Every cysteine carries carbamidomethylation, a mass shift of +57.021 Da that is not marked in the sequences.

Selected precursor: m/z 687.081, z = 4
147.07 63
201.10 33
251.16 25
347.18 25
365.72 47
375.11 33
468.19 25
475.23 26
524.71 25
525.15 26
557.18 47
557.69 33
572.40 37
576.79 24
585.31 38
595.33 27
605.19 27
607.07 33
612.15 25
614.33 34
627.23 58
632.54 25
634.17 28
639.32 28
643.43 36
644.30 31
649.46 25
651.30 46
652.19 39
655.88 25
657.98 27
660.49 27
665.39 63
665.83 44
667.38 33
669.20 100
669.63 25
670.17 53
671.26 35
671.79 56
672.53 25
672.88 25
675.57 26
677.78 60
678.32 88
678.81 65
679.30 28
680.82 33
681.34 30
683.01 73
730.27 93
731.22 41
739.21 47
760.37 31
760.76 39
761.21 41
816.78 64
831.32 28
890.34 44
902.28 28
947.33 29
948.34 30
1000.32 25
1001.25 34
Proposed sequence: IHQCISINM(+15.99)LADKLNM(+15.99)TPEEAER (99%)
Modifications: oxidation on M9 and oxidation on M16
Formula: C113H189N33O40S3
Intensity explained: 25%
Bonds covered: 11 of 22
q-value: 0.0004
Protein: Eukaryotic translation initiation factor 3 subunit E (Eif3e, P60229)
Position in protein: 347-369
Protein's organism: Mus musculus
Neutral mass: 2744.295 Da
Order not shown by the fragments: I1-H2, Q3-S6, K13-M16, P18-E20, A21-R23
What each peak is:
* 251.16 = b2+
* 375.11 = y3+
* 557.18 = b9++
* 634.17 = b5-H2O+
* 649.46 = b11++
* 667.38 = y11++
* 669.63 = y17+++
* 730.27 = y6+
* 731.22 = y6+ isotope
* 739.21 = b6+
* 760.76 = y13++
* 816.78 = y14++
* 831.32 = y7+
* 890.34 = y15++
* 947.33 = y16++
* 948.34 = b8-H2O+

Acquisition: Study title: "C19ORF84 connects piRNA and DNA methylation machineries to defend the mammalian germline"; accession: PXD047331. The analysed material came from Mus musculus. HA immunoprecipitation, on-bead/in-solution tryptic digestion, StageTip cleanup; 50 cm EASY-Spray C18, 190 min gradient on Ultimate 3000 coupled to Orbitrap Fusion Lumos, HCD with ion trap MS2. enzyme=trypsin. Tandem mass spectra were obtained on Orbitrap Fusion Lumos by means of HCD fragmentation. Low-resolution MS/MS; allow 0.5 m/z on fragment masses.